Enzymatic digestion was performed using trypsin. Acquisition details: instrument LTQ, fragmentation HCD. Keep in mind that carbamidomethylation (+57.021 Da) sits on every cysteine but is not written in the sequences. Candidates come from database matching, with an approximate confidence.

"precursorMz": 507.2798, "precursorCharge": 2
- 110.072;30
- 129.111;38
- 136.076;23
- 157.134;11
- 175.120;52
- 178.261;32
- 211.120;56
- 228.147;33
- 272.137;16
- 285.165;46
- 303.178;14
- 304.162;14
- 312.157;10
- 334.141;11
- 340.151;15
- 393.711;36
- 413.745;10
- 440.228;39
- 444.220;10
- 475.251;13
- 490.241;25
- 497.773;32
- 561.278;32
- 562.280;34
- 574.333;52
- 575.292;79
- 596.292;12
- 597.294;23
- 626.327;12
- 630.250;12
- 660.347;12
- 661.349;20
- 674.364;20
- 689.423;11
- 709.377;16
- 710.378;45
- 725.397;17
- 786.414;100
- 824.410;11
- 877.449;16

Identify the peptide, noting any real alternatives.
ARPDSVVGGR (0.99)

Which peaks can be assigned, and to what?
175.12 y1, 211.12 b2-NH3, 228.15 b2, 272.14 y3-NH3, 393.71 y8++, 440.23 b4, 574.33 y6, 626.33 b6, 725.40 b7, 786.41 y8

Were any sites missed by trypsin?
No.